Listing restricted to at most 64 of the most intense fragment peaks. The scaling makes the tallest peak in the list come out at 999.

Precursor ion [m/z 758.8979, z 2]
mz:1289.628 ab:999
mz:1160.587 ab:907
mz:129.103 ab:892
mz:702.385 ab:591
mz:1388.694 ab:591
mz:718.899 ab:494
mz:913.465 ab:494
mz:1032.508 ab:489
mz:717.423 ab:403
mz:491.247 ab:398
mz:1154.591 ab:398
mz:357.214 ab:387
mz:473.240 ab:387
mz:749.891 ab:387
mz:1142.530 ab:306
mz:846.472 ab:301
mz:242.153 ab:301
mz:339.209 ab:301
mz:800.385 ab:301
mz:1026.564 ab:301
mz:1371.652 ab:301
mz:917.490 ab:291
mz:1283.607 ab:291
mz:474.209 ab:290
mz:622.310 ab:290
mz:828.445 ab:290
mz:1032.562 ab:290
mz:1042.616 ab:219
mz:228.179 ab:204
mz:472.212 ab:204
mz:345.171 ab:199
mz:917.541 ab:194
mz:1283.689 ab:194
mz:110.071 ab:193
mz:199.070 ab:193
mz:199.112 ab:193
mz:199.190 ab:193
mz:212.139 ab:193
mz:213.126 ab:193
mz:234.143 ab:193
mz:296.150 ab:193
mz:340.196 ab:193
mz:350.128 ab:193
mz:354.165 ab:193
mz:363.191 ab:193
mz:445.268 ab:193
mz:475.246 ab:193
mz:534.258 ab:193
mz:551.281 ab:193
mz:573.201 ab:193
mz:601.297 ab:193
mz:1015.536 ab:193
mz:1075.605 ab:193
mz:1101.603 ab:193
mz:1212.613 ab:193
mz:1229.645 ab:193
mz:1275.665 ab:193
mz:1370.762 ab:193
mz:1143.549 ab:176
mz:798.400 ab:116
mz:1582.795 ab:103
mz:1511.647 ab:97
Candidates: {"KVEQDAELLQESK": "secure"}
Modifications: none | Calculated mass: 1515.7781 Da | Explained intensity: 53% | Bonds covered: 11 of 12 | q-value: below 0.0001 | Neutral mass: 1515.781 Da
Interpreted peaks:
y1-H2O: 129.103
y2: 234.143
b3-H2O: 339.209
y3-H2O: 345.171
b3: 357.214
y3: 363.191
y4-H2O: 473.240
y4: 491.247
y6: 717.423
p-H2O^2: 749.891
b7: 800.385
y7-H2O: 828.445
y7: 846.472
b8: 913.465
y8: 917.490
b9: 1026.564
y9: 1032.508
y10-NH3: 1143.549
b10: 1154.591
y10: 1160.587
y11: 1289.628
y12-NH3: 1371.652
y12: 1388.694

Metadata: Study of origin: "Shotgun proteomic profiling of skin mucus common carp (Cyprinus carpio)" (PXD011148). This sample is of Cyprinus carpio origin. Experimental condition: material: skin mucus; treatment: Ichthyophthirius multifiliis exposure by cohabitation; time: 9 days post-exposure; group: exposed 9 days. The proteins underwent trypsin digestion. The instrument used was TripleTOF 5600.